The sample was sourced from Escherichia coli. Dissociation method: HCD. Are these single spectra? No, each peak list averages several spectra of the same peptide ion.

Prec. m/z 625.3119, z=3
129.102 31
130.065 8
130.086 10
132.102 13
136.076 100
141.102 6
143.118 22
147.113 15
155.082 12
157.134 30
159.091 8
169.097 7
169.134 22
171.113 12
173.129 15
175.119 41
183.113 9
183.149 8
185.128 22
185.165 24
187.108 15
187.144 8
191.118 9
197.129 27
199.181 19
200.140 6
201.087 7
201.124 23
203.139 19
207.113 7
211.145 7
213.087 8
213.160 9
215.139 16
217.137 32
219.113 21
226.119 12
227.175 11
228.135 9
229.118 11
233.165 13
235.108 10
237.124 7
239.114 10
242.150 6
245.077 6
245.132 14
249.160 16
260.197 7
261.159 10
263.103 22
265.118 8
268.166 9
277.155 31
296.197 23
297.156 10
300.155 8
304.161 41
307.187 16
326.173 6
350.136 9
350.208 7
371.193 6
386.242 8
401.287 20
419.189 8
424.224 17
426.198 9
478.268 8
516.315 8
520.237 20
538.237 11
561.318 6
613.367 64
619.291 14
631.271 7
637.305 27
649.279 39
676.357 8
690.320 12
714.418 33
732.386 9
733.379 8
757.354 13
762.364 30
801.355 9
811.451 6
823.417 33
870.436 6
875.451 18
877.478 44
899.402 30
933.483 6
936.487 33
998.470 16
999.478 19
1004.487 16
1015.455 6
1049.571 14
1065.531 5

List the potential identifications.
MLSPQAELELLETDER (prob. 0.99)

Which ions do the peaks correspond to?
175.119,y(1)
304.161,y(2)
419.189,y(3)
520.237,y(4)
649.279,y(5)
762.364,y(6)
875.451,y(7)
1004.487,y(8)
245.132,b(2)
757.354,b(7)
870.436,b(8)
999.478,b(9)
631.271,y(5)-H2O
217.137,a(2)

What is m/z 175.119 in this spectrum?
The ion y(1) accounts for m/z 175.119: the last residue (R), charge 1+.